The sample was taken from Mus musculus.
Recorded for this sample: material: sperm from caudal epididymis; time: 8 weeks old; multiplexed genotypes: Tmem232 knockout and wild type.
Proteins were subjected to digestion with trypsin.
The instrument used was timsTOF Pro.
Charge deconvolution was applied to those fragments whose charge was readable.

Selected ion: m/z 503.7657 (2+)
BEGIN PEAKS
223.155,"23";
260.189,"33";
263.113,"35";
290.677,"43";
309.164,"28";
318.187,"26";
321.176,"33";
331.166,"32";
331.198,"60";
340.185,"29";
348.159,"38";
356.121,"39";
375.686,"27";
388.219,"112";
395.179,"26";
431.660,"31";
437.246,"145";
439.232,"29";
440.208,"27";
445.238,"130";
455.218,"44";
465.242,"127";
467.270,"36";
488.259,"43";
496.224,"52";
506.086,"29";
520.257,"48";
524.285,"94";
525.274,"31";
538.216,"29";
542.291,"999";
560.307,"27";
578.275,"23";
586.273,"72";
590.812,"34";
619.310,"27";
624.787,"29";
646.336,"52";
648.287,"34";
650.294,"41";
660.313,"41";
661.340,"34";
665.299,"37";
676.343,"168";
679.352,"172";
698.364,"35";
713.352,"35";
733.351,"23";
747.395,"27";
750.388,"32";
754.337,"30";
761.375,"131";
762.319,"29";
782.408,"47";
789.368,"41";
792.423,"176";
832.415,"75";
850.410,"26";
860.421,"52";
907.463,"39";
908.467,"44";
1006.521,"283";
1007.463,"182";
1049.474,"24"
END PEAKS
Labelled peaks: y3 = 331.198, y4 = 388.219, y5 = 445.238, y6 = 542.291, y7 = 679.352, y7^2 = 340.185, y8 = 792.423, y9 = 907.463, b4 = 465.242, b6 = 619.310, b7 = 676.343, b9 = 860.421, y6-H2O = 524.285, y6-NH3 = 525.274, y7-H2O = 661.340, a4 = 437.246, y9 isotope = 908.467
First choice: VDLHPGGPSK
Conf.: confident, 99%
Not ruled out: none close
Modified residues: none | Precursor mass error: -7.4 ppm | Intensity explained: 53% | Cleavages seen: 8 of 9 | Protein match: Sulfite oxidase, mitochondrial (Suox, Q8R086) | Neutral mass: 1005.517 Da | Order not shown by the fragments: P8-S9